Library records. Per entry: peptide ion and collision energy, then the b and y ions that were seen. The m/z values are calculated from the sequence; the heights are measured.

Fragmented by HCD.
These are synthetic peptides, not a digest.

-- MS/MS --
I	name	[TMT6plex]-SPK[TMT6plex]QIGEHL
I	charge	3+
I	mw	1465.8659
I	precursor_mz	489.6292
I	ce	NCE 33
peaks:
132.102 [1] (y1)
269.161 [17] (y2)
317.202 [3] (b1)
386.260 [3] (b3++)
398.203 [1] (y3)
450.289 [13] (b4++)
455.225 [3] (y4)
506.831 [11] (b5++)
535.342 [18] (b6++)
575.843 [3] (y8++)
599.863 [100] (b7++)
668.393 [6] (b8++)

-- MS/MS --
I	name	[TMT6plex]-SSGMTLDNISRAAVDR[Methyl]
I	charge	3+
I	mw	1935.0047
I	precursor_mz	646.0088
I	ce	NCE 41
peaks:
189.135 [100] (y1)
202.119 [2] (y3++)
304.162 [5] (y2)
317.202 [10] (b1)
351.206 [1] (y6++)
394.722 [5] (y7++)
403.230 [5] (y3)
404.234 [6] (b2)
451.264 [3] (y8++)
461.256 [16] (b3)
474.267 [9] (y4)
508.286 [56] (y9++)
545.304 [18] (y5)
565.799 [2] (y10++)
592.296 [25] (b4)
622.341 [1] (y11++)
672.865 [1] (y12++)
693.344 [24] (b5)
696.361 [4] (b11++)
731.880 [2] (b12++)
766.896 [2] (y14++)
767.398 [4] (b13++)
806.428 [4] (b6)
810.412 [4] (y15++)
816.932 [2] (b14++)
874.446 [8] (b15++)
921.455 [19] (b7)
1035.498 [7] (b8)

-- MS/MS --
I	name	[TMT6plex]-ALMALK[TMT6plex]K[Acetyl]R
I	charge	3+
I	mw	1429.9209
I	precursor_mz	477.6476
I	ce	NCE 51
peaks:
175.119 [61] (y1)
301.207 [94] (b1)
345.224 [11] (y2)
414.291 [100] (b2)
545.332 [67] (b3)
616.369 [39] (b4)
702.482 [3] (y3)
729.453 [8] (b5)
886.604 [5] (y5)
1017.644 [4] (y6)

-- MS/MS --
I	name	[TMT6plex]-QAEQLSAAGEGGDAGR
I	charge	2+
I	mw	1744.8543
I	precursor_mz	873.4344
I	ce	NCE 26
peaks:
175.119 [7] (y1)
232.140 [2] (y2)
303.178 [100] (y3)
358.229 [30] (b1)
418.204 [2] (y4)
429.266 [14] (b2)
475.226 [2] (y5)
532.247 [29] (y6)
558.308 [23] (b3)
661.290 [2] (y7)
686.367 [16] (b4)
718.311 [13] (y8)
789.349 [11] (y9)
799.451 [24] (b5)
860.386 [10] (y10)
886.483 [12] (b6)
947.418 [22] (y11)
957.520 [11] (b7)
1028.557 [14] (b8)
1060.502 [11] (y12)
1085.579 [3] (b9)
1188.560 [13] (y13)
1214.621 [20] (b10)
1271.643 [2] (b11)
1317.603 [9] (y14)
1328.664 [1] (b12)
1388.640 [20] (y15)
1443.691 [50] (b13)
1514.728 [2] (b14)